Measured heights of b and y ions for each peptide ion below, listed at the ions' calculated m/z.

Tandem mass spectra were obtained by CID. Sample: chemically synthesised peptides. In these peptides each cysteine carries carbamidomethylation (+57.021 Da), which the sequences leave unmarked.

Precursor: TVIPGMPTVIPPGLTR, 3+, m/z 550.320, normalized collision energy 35
175.119 1 y1
195.129 1 y3²⁺
201.123 18 b2
272.166 4 y5²⁺
276.167 1 y2
314.207 26 b3
320.692 61 y6²⁺
377.235 5 y7²⁺
389.251 1 y3
411.260 1 b4
426.769 2 y8²⁺
446.272 2 y4
468.282 1 b5
477.293 4 y9²⁺
525.819 12 y10²⁺
543.325 13 y5
591.339 1 y11²⁺
599.322 4 b6
619.850 1 y12²⁺
640.378 83 y6
668.376 100 y13²⁺
696.375 16 b7
724.918 68 y14²⁺
753.462 10 y7
774.453 2 y15²⁺
797.423 2 b8
852.530 2 y8
896.491 29 b9
953.578 1 y9
1009.575 18 b10
1050.631 1 y10

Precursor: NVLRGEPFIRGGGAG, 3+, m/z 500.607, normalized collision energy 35
147.076 1 y2
204.098 1 y3
214.119 11 b2
242.156 1 b4²⁺
261.119 1 y4
294.167 2 y7²⁺
318.141 4 y5
327.203 6 b3
335.188 7 b6²⁺
367.701 1 y8²⁺
383.714 5 b7²⁺
416.227 49 y9²⁺
457.248 15 b8²⁺
474.242 8 y6
480.749 1 y10²⁺
483.304 3 b4
509.259 1 y11²⁺
513.790 6 b9²⁺
540.325 1 b5
587.310 18 y12²⁺
587.326 18 y7
591.841 7 b10²⁺
620.352 1 b11²⁺
643.852 100 y13²⁺
648.862 2 b12²⁺
669.368 23 b6
677.373 7 b13²⁺
693.386 4 y14²⁺
712.891 26 b14²⁺
734.394 3 y8
766.421 1 b7
831.447 8 y9
913.489 2 b8
1017.511 1 y11

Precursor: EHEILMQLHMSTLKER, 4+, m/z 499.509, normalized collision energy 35
175.119 8 y1
198.579 1 b3²⁺
216.134 3 y5³⁺
216.632 3 y3²⁺
245.145 5 y6³⁺
255.121 1 b4²⁺
267.109 7 b2
273.174 5 y4²⁺
288.825 3 y7³⁺
304.162 12 y2
311.663 2 b5²⁺
323.698 4 y5²⁺
334.511 28 y8³⁺
367.214 9 y6²⁺
372.206 18 y9³⁺
377.184 3 b6²⁺
396.151 4 b3
414.892 14 y10³⁺
432.257 35 y3
432.734 36 y7²⁺
441.213 6 b7²⁺
450.550 12 b11³⁺
458.572 68 y11³⁺
484.232 49 b12³⁺
496.267 2 y12³⁺
497.755 1 b8²⁺
501.263 18 y8²⁺
509.235 4 b4
521.927 2 b13³⁺
533.962 75 y13³⁺
545.341 8 y4
557.805 79 y9²⁺
564.625 1 b14³⁺
566.284 5 b9²⁺
576.976 97 y14³⁺
607.639 6 b15³⁺
621.835 100 y10²⁺
622.320 100 b5
622.662 26 y15³⁺
646.388 8 y5
675.321 7 b11²⁺
687.355 88 y11²⁺
725.844 5 b12²⁺
733.420 22 y6
743.897 53 y12²⁺
753.360 4 b6
782.387 1 b13²⁺
800.439 1 y13²⁺
846.434 1 b14²⁺
864.461 21 y7
881.419 3 b7
910.955 1 b15²⁺
994.503 1 b8
1001.520 1 y8
1131.562 1 b9

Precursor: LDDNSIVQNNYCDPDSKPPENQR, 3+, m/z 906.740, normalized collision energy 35
303.178 1 y2
322.162 1 y5²⁺
344.145 1 b3
370.688 4 y6²⁺
417.220 2 y3
434.735 1 y7²⁺
458.188 2 b4
478.251 5 y8²⁺
535.765 1 y9²⁺
545.220 4 b5
546.263 1 y4
584.291 29 y10²⁺
641.805 10 y11²⁺
643.316 4 y5
658.304 6 b6
721.820 12 y12²⁺
740.369 40 y6
757.373 4 b7
803.352 9 y13²⁺
860.373 15 y14²⁺
868.464 5 y7
885.431 5 b8
917.395 15 y15²⁺
955.496 7 y8
981.424 45 y16²⁺
999.474 2 b9
1030.958 100 y17²⁺
1038.452 1 b18²⁺
1070.522 1 y9
1087.500 25 y18²⁺
1113.517 2 b10
1131.016 13 y19²⁺
1151.500 1 b20²⁺
1167.575 9 y10
1188.038 6 y20²⁺
1208.521 1 b21²⁺
1245.551 5 y21²⁺
1272.551 1 b22²⁺
1276.580 2 b11
1282.602 1 y11
1303.065 3 y22²⁺
1436.611 1 b12
1442.633 1 y12
1551.638 6 b13
1605.696 1 y13
1648.691 1 b14
1719.739 1 y14
1763.718 1 b15
1833.782 1 y15
1850.750 1 b16
1961.841 1 y16
1978.845 1 b17

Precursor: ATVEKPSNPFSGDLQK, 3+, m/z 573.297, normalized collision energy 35
173.092 4 b2
252.145 1 y4²⁺
272.160 1 b3
275.171 1 y2
313.679 1 b6²⁺
324.172 1 y6²⁺
357.195 2 b7²⁺
388.255 3 y3
397.706 1 y7²⁺
401.203 4 b4
414.217 4 b8²⁺
446.232 77 y8²⁺
462.743 17 b9²⁺
503.254 3 y9²⁺
503.282 3 y4
529.298 4 b5
536.277 26 b10²⁺
546.770 3 y10²⁺
560.304 20 y5
579.793 1 b11²⁺
595.296 4 y11²⁺
626.351 1 b6
647.336 75 y6
659.344 11 y12²⁺
665.817 1 b13²⁺
713.383 2 b7
722.359 2 b14²⁺
723.865 37 y13²⁺
773.399 100 y14²⁺
786.389 6 b15²⁺
794.404 8 y7
823.923 2 y15²⁺
827.426 38 b8
891.457 9 y8
924.479 1 b9
1005.500 1 y9
1071.547 1 b10
1158.579 1 b11
1189.585 1 y11

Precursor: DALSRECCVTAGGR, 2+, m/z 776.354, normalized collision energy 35
232.140 1 y2
289.162 1 y3
300.155 1 b3
360.199 1 y4
387.187 1 b4
461.247 4 y5
505.213 1 y9²⁺
543.289 1 b5
546.234 1 b9²⁺
560.315 2 y6
583.264 1 y10²⁺
626.780 1 y11²⁺
632.276 1 b11²⁺
660.787 1 b12²⁺
672.331 2 b6
683.322 2 y12²⁺
689.298 1 b13²⁺
718.840 100 y13²⁺
720.346 5 y7
832.362 1 b7
880.376 7 y8
992.392 2 b8
1009.419 7 y9
1091.461 3 b9
1165.520 1 y10
1192.509 2 b10
1252.552 1 y11
1263.546 2 b11
1320.567 1 b12
1377.589 2 b13

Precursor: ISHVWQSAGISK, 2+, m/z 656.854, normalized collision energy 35
201.123 1 b2
234.145 6 y2
338.182 23 b3
347.229 2 y3
376.198 1 b6²⁺
404.250 6 y4
437.251 21 b4
455.233 1 b8²⁺
475.287 4 y5
483.743 1 b9²⁺
488.267 1 y9²⁺
540.285 1 b10²⁺
556.796 100 y10²⁺
562.320 16 y6
583.801 1 b11²⁺
600.312 29 y11²⁺
623.330 9 b5
690.378 13 y7
751.389 9 b6
838.421 3 b7
876.457 92 y8
909.458 4 b8
966.479 6 b9
975.526 33 y9
1079.563 12 b10
1112.585 3 y10
1166.595 3 b11
1199.617 1 y11

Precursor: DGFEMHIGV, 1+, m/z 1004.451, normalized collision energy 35
288.192 1 y3
320.124 1 b3
425.251 6 y4
449.167 1 b4
556.291 3 y5
580.207 1 b5
685.334 1 y6
717.266 42 b6
830.350 100 b7
832.402 1 y7
887.372 15 b8
889.424 13 y8

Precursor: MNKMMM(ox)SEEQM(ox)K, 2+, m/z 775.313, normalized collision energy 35
246.091 5 b2
294.148 5 y2
374.186 12 b3
384.166 2 y6²⁺
392.155 1 b6²⁺
422.207 8 y3
457.683 1 y7²⁺
500.192 2 b8²⁺
505.226 46 b4
523.204 1 y8²⁺
551.249 23 y4
564.713 1 b9²⁺
588.724 2 y9²⁺
636.267 24 b5
652.771 67 y10²⁺
680.292 12 y5
702.260 21 b11²⁺
767.324 100 y6
783.302 11 b6
870.334 5 b7
914.359 30 y7
999.377 17 b8
1045.400 47 y8
1128.419 22 b9
1176.440 49 y9
1256.478 10 b10
1304.535 5 y10
1403.513 6 b11
1418.578 2 y11

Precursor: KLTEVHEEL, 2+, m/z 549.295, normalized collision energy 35
242.186 5 b2
261.145 2 y2
264.127 1 y4²⁺
286.176 1 b5²⁺
343.234 2 b3
354.706 6 b6²⁺
378.182 2 y6²⁺
390.187 3 y3
419.227 16 b7²⁺
428.706 1 y7²⁺
472.277 5 b4
483.748 100 b8²⁺
485.248 1 y8²⁺
527.246 25 y4
571.345 10 b5
626.314 10 y5
708.404 24 b6
755.357 5 y6
837.446 16 b7
856.405 26 y7
966.489 2 b8
969.489 19 y8